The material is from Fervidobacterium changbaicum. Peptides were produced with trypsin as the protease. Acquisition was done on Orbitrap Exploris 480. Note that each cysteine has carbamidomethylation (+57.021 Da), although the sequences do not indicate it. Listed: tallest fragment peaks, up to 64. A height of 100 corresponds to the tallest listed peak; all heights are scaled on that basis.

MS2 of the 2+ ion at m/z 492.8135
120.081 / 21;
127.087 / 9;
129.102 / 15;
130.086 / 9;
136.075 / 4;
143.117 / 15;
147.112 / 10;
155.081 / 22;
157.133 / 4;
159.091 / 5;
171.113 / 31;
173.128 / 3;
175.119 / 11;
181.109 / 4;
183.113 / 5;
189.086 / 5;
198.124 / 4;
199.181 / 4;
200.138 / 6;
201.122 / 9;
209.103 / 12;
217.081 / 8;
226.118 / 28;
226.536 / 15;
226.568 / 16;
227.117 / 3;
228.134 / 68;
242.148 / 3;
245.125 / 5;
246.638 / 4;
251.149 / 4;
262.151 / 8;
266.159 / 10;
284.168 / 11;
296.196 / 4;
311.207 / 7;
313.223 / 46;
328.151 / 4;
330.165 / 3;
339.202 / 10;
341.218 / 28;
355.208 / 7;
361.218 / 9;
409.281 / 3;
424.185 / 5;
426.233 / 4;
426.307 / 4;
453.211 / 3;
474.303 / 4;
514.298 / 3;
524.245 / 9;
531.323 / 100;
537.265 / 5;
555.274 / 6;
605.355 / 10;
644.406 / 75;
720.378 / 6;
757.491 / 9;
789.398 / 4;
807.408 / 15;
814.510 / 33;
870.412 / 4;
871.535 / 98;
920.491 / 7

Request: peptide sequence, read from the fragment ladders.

Precursor: m/z 492.8135; charge: 2+; neutral mass: 983.612 Da.

The y series goes from the C-terminus, and its starting value is water plus a proton (19.018):
y1 175.119: +156.101 = R
y2 262.151: +87.032 = S
y3 361.218: +99.067 = V
y4 474.303: +113.085 = L/I
y5 531.323: +57.020 = G
y6 644.406: +113.083 = L/I
y7 757.491: +113.085 = L/I
y8 814.510: +57.019 = G
y9 871.535: +57.025 = G
Last y ion to whole peptide (MH+): 113.08 = L/I

Take a proton (1.007) as the start and read the b series from the N-terminus:
b2 171.113: +170.106 = tentatively A + V, or G + L/I, order unknown
b3 228.134: +57.021 = G
b4 341.218: +113.084 = L/I

The matching peptide is IGGLIGLVSR; 983.613 Da is its calculated mass. These steps cannot tell L from I.

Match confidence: confident
What each peak is: 531.323 = y(5); 871.535 = y(9); 644.406 = y(6); 228.134 = b(3); 313.223 = a(4); 814.510 = y(8); 171.113 = b(2); 341.218 = b(4); 143.117 = a(2); 175.119 = y(1); 361.218 = y(3); 757.491 = y(7); 262.151 = y(2); 200.138 = a(3); 245.125 = y(2)-17; 474.303 = y(4); 514.298 = y(5)-17